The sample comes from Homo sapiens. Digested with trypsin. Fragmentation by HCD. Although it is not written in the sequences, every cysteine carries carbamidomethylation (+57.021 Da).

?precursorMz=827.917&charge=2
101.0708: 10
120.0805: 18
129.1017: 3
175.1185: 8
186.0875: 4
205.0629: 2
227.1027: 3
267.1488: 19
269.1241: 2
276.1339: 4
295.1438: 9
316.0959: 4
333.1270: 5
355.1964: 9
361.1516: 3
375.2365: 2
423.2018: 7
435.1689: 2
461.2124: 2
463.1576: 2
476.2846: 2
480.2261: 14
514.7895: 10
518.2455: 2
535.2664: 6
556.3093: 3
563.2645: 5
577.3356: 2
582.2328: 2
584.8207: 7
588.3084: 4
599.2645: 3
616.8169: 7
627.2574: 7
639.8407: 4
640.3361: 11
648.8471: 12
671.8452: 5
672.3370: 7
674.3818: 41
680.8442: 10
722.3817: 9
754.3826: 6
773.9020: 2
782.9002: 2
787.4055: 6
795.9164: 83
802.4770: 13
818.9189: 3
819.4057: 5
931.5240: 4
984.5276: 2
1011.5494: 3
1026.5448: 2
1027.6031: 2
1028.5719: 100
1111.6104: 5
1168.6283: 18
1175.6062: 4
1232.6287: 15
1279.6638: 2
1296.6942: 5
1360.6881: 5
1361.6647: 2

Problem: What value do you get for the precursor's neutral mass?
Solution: 1653.819 Da, which is the difference m/z − 1.00728 multiplied by 2.

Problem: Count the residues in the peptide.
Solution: 14 residues long.

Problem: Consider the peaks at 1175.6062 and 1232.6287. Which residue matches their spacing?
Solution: Gap of 57.0225 observed, consistent with residue mass 57.0215 for glycine (G).

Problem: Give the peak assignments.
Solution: [(175.1185, "y1 +R"), (375.2365, "y3 +TV"), (476.2846, "y4 +T"), (577.3356, "y5 +T"), (674.3818, "y6 +P"), (802.4770, "y7 +K"), (931.5240, "y8 +E"), (1028.5719, "y9 +P"), (514.7895, "y9++"), (1175.6062, "y10 +M[Oxidation]"), (588.3084, "y10++"), (1232.6287, "y11 +G"), (616.8169, "y11++"), (1360.6881, "y12 +Q"), (680.8442, "y12++"), (754.3826, "y13++ +F"), (295.1438, "b2 +FF"), (423.2018, "b3 +Q"), (480.2261, "b4 +G"), (627.2574, "b5 +M[Oxidation]"), (1011.5494, "y9-NH3"), (1111.6104, "y10-CH4SO"), (556.3093, "y10-CH4SO++"), (1168.6283, "y11-CH4SO"), (584.8207, "y11-CH4SO++"), (1296.6942, "y12-CH4SO"), (648.8471, "y12-CH4SO++"), (671.8452, "y12-H2O++"), (672.3370, "y12-NH3++"), (722.3817, "y13-CH4SO++"), (563.2645, "b5-CH4SO"), (267.1488, "a2"), (599.2645, "a5"), (795.9164, "precursor-CH4SO++"), (819.4057, "precursor-NH3++"), (186.0875, "int. QG"), (205.0629, "int. GM[Oxidation]"), (227.1027, "int. PE"), (276.1339, "int. FQ"), (355.1964, "int. PEK"), (101.0708, "Imm-Q"), (120.0805, "Imm-F")]

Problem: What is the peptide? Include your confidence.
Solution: FFQGM[Oxidation]PEKPTTTVR
Estimated confidence: 0.99